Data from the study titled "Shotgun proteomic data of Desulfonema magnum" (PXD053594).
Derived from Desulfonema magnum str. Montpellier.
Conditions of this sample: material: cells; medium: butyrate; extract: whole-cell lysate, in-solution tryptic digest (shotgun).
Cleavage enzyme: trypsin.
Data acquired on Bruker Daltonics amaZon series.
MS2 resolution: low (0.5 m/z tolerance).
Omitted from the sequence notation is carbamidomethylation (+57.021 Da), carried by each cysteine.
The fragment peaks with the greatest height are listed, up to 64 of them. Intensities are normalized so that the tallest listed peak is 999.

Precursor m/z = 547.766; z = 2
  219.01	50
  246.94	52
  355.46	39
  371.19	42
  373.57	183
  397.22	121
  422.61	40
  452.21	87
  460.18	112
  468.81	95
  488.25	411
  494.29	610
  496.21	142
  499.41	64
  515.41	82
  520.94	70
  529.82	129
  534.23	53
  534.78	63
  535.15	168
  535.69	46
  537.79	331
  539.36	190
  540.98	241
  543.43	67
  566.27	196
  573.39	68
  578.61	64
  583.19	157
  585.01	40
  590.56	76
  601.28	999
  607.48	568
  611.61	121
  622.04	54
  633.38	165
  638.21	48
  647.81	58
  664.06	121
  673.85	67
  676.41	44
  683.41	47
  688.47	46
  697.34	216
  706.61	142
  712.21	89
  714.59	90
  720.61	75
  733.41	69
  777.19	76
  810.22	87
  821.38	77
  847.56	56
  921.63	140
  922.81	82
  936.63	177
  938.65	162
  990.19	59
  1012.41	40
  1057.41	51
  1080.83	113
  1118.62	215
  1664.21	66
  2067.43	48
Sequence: SADDVIPSYK
Confidence: 99%
Elemental formula: C48H75N11O18; Calculated monoisotopic mass: 1093.5292 Da; Intensity explained: 42%; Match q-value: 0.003; Species: Desulfonema magnum; Order taken from the database: S1-A2, S8-K10
Marked peaks:
  371.19 b4-H2O
  397.22 y3
  468.81 y8 2+
  488.25 b5
  494.29 y4
  573.39 a6
  583.19 b6-H2O
  590.56 y5-NH3
  601.28 b6
  607.48 y5
  688.47 y6-H2O
  706.61 y6
  821.38 y7
  936.63 y8